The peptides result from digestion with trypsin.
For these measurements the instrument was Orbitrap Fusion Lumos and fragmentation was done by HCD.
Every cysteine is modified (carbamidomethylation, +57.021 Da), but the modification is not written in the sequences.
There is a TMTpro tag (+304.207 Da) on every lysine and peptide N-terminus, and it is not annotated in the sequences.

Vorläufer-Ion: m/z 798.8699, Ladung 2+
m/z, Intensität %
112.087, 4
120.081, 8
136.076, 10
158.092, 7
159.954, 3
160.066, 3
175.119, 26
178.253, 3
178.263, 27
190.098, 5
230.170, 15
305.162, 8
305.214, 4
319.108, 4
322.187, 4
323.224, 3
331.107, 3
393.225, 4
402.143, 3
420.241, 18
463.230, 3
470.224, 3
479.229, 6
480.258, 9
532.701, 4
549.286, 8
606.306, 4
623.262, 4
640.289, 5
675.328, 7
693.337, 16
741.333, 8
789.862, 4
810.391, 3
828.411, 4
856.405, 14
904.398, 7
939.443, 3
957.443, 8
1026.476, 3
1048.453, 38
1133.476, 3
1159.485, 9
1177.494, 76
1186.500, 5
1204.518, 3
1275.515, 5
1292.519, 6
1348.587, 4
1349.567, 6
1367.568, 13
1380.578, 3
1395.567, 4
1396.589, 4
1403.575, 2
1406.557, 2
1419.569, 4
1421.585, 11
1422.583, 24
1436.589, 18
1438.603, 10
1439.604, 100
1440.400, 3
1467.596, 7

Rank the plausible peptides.
DEGSYTCSAFR [0.99]

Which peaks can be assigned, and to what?
175.119 is y1, 322.187 is y2, 393.225 is y3, 480.258 is y4, 640.289 is y5, 741.333 is y6, 904.398 is y7, 1048.453 is y9, 1177.494 is y10, 420.241 is b1, 549.286 is b2, 606.306 is b3, 693.337 is b4, 856.405 is b5, 957.443 is b6, 1204.518 is b8, 158.092 is y1-NH3, 305.162 is y2-NH3, 463.230 is y4-NH3, 623.262 is y5-NH3, 1159.485 is y10-H2O, 675.328 is b4-H2O, 939.443 is b6-H2O, 1186.500 is b8-H2O, 828.411 is a5, 789.862 is precursor-H2O^2+, 319.108 is internal CSA, 112.087 is Imm-R-NH3, 120.081 is Imm-F, 136.076 is Imm-Y, 305.214 is whole tag

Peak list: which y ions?
y1, y2, y3, y4, y5, y6, y7, y9 and y10.

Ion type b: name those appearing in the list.
b1, b2, b3, b4, b5, b6 and b8.

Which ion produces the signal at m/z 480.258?
Ion y4 is the peak at m/z 480.258: the last 4 residues (SAFR), charge 1+.

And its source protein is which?
Papilin (Papln, Q9EPX2), residues 1196 to 1206.